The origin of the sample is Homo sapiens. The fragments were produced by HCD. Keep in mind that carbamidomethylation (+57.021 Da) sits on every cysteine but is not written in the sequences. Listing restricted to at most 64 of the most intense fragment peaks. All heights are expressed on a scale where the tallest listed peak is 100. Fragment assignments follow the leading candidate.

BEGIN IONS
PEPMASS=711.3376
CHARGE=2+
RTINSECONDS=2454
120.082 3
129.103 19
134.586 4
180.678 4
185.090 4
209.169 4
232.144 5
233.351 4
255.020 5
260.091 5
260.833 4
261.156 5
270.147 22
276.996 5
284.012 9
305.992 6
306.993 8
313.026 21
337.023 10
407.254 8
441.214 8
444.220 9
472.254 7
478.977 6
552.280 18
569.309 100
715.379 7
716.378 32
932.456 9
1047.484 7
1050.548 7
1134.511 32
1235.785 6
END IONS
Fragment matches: 261.16 (y2 +NK); 472.25 (y4 +PN); 569.31 (y5 +P); 716.38 (y6 +F); 932.46 (y8 +SE); 1047.48 (y9 +D); 1134.51 (y10 +S); 129.10 (y1-H2O); 552.28 (y5-NH3); 270.15 (b3-H2O); 120.08 (Imm-F)
Peptide matches:
1. SSLSDSEFPPNNK [99%]
Calculated mass: 1420.6470 Da | Backbone bonds with an ion: 7 of 12 | Protein: Interferon gamma receptor 1 (IFNGR1, P15260) | Protein positions: 423-435 | Organism: Homo sapiens